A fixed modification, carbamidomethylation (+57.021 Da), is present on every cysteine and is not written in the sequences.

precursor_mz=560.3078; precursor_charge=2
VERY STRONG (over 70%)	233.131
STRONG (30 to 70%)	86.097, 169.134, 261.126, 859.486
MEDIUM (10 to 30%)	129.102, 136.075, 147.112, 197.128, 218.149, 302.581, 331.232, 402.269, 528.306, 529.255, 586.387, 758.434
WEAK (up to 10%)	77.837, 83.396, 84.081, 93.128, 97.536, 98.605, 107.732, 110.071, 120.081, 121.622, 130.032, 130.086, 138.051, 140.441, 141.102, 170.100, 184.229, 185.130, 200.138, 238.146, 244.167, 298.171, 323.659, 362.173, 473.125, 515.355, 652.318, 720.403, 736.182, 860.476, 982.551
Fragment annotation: y1 (147.11), y2 (218.15), y3 (331.23), y4 (402.27), y5 (515.36), y6 (586.39), y8 (758.43), y9 (859.49), b2 (261.13), b3 (362.17), y1-H2O (129.10), y1-NH3 (130.09), y2-H2O (200.14), b2-CH4SO (197.13), a2 (233.13), p-CH4SO 2+ (528.31), imm(K-NH3) (84.08), imm(L/I) (86.10)
Proposed sequence: M(+15.99)LTGDAIAIAK, 0.50; else M(+15.99)LTGDALAIAK, 0.50
The sequence fits with Ile and with Leu.

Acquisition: Organism: Aspergillus brasiliensis CBS 101740. Recorded for this sample: strain: CBS 101740; material: conidia; treatment: untreated control; dose: 0 J/cm2. Proteins were cut into peptides with trypsin. MS used: Q Exactive HF.